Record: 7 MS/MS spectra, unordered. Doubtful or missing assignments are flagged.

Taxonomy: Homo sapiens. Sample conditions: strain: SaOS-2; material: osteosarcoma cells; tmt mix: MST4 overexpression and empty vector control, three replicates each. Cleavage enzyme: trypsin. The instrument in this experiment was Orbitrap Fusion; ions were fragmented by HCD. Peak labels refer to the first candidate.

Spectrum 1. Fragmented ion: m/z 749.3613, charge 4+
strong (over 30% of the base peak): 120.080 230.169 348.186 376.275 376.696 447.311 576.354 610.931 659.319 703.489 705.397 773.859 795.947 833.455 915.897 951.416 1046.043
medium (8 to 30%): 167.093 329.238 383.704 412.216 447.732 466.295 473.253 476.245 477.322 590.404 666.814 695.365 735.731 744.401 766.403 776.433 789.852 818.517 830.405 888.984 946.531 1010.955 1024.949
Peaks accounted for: y1 +K(tmt) 376.28 | y2 +A 447.31 | y3 +E 576.35 | y4 +E 705.40 | y5 +A 776.43 | y6 +G 833.46 | y7 +L 946.53 | b1 +(tmt)-V 329.24 | b2 +H 466.30 | b4 +ND 695.37 | b4^2 348.19 | b5 +A 766.40 | b5^2 383.70 | b6^2 +Q 447.73 | b13^2 915.90 | b13^3 610.93 | b14^2 +A 951.42 | b15^2 +F 1024.95 | imm. F 120.08 | whole tag 230.17
Ranking:
  (tmt)-VHNDAQSFDYDH(cam)DAFLGAEEAK(tmt) [0.55]
  (tmt)-VHNDAQSFD(cam)YDHDAFLGAEEAK(tmt) [0.05]
  (tmt)-VHNDAQSFDYD(cam)HDAFLGAEEAK(tmt) [0.05]
Precursor neutral mass: 2993.416 Da

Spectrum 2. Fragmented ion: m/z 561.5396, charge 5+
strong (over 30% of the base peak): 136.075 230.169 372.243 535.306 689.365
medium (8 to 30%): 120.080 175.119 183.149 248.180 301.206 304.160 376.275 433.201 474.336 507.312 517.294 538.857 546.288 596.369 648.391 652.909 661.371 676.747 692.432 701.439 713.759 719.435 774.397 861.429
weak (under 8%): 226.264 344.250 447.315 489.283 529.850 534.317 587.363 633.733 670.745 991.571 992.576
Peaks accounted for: y1 +K(tmt) 376.28 | y4^2 +TLK(tmt) 474.34 | y5^2 +E 538.86 | y6^2 +D 596.37 | y7^2 +L 652.91 | y8^2 +P 701.44 | y11^3 +T(-h2o)GK(tmt) 633.73 | y12^3 +E 676.75 | y13^3 +Q 719.44 | b1 +(tmt)-A 301.21 | b2 +A 372.24 | b3 +Y 535.31 | b4 +L 648.39 | y5-H2O^2 529.85 | y6-H2O^2 587.36 | y8-H2O^2 692.43 | b3-H2O 517.29 | a2 344.25 | a3 507.31 | imm. Y 136.08 | whole tag 230.17
Ranking:
  (tmt)-AAYLQET(-h2o)GK(tmt)PLDETLK(tmt)K(tmt) [0.60]
  (tmt)-AAYLQE(-h2o)TGK(tmt)PLDETLK(tmt)K(tmt) [0.15]
Precursor neutral mass: 2802.662 Da

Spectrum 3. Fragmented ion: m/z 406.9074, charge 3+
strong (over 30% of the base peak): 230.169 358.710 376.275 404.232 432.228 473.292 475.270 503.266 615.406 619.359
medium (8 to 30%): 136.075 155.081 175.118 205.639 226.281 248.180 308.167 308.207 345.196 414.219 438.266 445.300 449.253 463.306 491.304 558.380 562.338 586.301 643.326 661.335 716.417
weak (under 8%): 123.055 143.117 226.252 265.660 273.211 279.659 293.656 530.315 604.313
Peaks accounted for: y1 +K(tmt) 376.28 | y2 +S(-h2o) 445.30 | y3 +L 558.38 | y4 +G 615.41 | y4^2 308.21 | b1 +(tmt)-D 345.20 | b2 +S 432.23 | b3 +A 503.27 | b4 +T 604.31 | b5 +G 661.34 | b2-H2O 414.22 | b4-H2O 586.30 | b5-H2O 643.33 | a2 404.23 | a3 475.27 | whole tag 230.17
Ranking:
  (tmt)-DSATGLS(-h2o)K(tmt) [0.75]
Precursor neutral mass: 1217.700 Da

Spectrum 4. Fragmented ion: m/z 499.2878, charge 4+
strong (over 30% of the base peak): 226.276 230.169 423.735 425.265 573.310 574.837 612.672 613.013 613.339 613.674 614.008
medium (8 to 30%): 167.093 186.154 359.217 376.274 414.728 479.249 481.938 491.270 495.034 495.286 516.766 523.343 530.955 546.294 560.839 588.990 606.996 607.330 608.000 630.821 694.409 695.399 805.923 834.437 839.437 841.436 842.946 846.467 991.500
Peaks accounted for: y1 +K(tmt) 376.27 | y2 +F 523.34 | y3^2 +H(cam) 359.22 | y4 +E 846.47 | y4^2 423.74 | y6^2 +GE 516.77 | y7^2 +L 573.31 | y8^2 +D 630.82 | b3^2 +(tmt)-FK(tmt)D 425.27 | b6^2 +LGE 574.84 | b8^3 +EH(cam) 491.27 | y4-H2O^2 414.73 | y5-H2O^2 479.25 | precursor-NH3^4 495.03 | whole tag 230.17 | precursor-NH3^4 iso1 495.29
Ranking:
  (tmt)-FK(tmt)DLGEEH(cam)FK(tmt) [0.75]
Precursor neutral mass: 1993.122 Da

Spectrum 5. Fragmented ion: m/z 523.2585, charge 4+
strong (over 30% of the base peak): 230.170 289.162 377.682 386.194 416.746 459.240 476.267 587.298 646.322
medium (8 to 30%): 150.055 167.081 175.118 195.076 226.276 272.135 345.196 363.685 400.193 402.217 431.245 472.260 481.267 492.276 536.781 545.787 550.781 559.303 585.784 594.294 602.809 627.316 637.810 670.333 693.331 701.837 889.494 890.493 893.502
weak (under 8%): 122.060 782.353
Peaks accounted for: y1 +R 175.12 | y2 +N 289.16 | y5^2 +GK(tmt)E 416.75 | y6^2 +E 481.27 | y7^2 +E 545.79 | y8^2 +N 602.81 | y9^2 +S 646.32 | y10^2 +E(-h2o) 701.84 | b1 +(tmt)-D 345.20 | b2 +G 402.22 | b3 +G 459.24 | b4 +Q 587.30 | y2-NH3 272.14 | y3-H2O 400.19 | y6-H2O^2 472.26 | y7-H2O^2 536.78 | y8-NH3^2 594.29 | y9-NH3^2 637.81 | y10-NH3^2 693.33 | b5-H2O 670.33 | b6-NH3 782.35 | a3 431.25 | a4 559.30 | whole tag 230.17
Ranking:
  (tmt)-DGGQTE(-h2o)SNEEGK(tmt)ENR [0.50]
  (tmt)-DGGQT(-h2o)ESNEEGK(tmt)ENR [0.35]
  (tmt)-DGGQTES(-h2o)NEEGK(tmt)ENR [0.05]
From protein: Ubiquitin-associated protein 2-like (UBAP2L, Q14157); Location: 110-124; Precursor neutral mass: 2089.005 Da

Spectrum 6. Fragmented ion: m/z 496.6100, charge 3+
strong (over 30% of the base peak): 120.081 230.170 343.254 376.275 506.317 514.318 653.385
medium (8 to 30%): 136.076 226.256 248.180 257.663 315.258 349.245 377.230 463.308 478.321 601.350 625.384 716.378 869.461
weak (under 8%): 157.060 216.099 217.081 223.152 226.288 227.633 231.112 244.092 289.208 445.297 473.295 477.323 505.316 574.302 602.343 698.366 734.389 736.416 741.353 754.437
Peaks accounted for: y1 +K(tmt) 376.28 | y2 +S 463.31 | y5 +DSS(-h2o) 734.39 | b1 +(tmt)-I 343.25 | b2 +Y 506.32 | b3 +F 653.39 | b4 +T 754.44 | b5 +D 869.46 | y2-H2O 445.30 | y2-H2O^2 223.15 | y3-H2O 514.32 | y3-H2O^2 257.66 | y4-H2O 601.35 | y5-H2O 716.38 | b4-H2O 736.42 | a1 315.26 | a2 478.32 | int SS(-h2o) 157.06 | int TD 217.08 | int SS(-h2o)S 244.09 | imm. F 120.08 | imm. Y 136.08 | whole tag 230.17
Ranking:
  (tmt)-IYFTDSS(-h2o)SK(tmt) [0.45]
  (tmt)-IYFTDS(-h2o)SSK(tmt) [0.35]
  (tmt)-IYFTDSSS(-h2o)K(tmt) [0.10]
From protein: Adipocyte plasma membrane-associated protein (APMAP, Q9HDC9); Location: 212-220; Precursor neutral mass: 1486.808 Da

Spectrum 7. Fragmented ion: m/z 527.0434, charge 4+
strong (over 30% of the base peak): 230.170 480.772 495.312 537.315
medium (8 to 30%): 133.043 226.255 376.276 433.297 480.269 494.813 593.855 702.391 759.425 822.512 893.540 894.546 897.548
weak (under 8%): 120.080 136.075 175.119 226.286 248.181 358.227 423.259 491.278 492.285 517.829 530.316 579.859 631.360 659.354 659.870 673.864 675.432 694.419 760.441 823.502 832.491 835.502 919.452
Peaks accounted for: y1 +K(tmt) 376.28 | y2 +G 433.30 | y3 +D(-h2o) 530.32 | y4 +T 631.36 | y5 +A 702.39 | y6 +G 759.43 | y7 +C(cam) 919.45 | b3^2 +(tmt)-EK(tmt)E 423.26 | b4^2 +D 480.77 | b5^2 +L 537.32 | b6^2 +L 593.86 | b7^2 +C(cam) 673.86 | imm. C(cam) 133.04 | whole tag 230.17
Ranking:
  (tmt)-EK(tmt)EDLLC(cam)GATD(-h2o)GK(tmt) [0.60]
  (tmt)-EK(tmt)EDLLC(cam)GAT(-h2o)DGK(tmt) [0.30]
From protein: Cation-independent mannose-6-phosphate receptor (IGF2R, P11717); Location: 469-481; Precursor neutral mass: 2104.144 Da